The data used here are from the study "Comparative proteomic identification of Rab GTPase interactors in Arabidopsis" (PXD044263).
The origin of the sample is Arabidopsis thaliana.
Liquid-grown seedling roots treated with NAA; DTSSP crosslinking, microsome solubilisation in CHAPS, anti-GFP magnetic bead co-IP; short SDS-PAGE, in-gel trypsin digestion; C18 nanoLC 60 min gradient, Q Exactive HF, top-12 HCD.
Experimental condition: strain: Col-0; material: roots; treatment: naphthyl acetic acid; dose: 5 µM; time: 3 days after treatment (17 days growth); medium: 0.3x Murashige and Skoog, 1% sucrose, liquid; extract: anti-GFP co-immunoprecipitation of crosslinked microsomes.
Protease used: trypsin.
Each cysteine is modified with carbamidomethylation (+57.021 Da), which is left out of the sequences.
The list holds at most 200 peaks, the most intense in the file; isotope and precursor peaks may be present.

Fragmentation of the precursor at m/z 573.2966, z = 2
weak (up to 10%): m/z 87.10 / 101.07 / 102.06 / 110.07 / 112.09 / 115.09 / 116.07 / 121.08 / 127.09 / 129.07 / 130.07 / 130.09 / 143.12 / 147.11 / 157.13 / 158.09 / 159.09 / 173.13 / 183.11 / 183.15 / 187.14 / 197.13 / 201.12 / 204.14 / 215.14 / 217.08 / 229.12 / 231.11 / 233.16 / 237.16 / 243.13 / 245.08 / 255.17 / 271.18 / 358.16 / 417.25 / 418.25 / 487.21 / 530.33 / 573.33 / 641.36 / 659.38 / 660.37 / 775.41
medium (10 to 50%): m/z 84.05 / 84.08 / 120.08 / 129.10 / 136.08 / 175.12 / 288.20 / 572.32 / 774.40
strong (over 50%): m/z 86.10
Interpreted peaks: Imm-L/I (86.10), Imm-F (120.08), y(1) (175.12), y(2) (288.20), y(6) (774.40), a(1) (84.05), y(3) (417.25), y(4) (530.33), y(5) (659.38), internal LD (229.12), a(2) (231.11), internal DE (245.08), Imm-E (102.06), y(1)-NH3 (158.09), internal LD-CO (201.12), Imm-Q (101.07), Imm-L/I 13C (87.10), y(6) 13C (775.41), internal EI-CO (215.14), y(5) 13C (660.37), Imm-R-NH3 (112.09), internal LDE (358.16), y(5)-H2O (641.36), internal DE-CO (217.08), internal EI (243.13), Imm-F 13C (121.08), y(2)-NH3 (271.18), y(3) 13C (418.25)
Candidate: (pyro)-QFLDEIEIR
Probability correct: 99%
Modified residues: cyclisation to pyroglutamate on the N-terminus
Monoisotopic mass: 1144.5764 Da
Explained intensity: 70%
Measured neutral mass: 1144.579 Da
Order not shown by the fragments: Q1-L3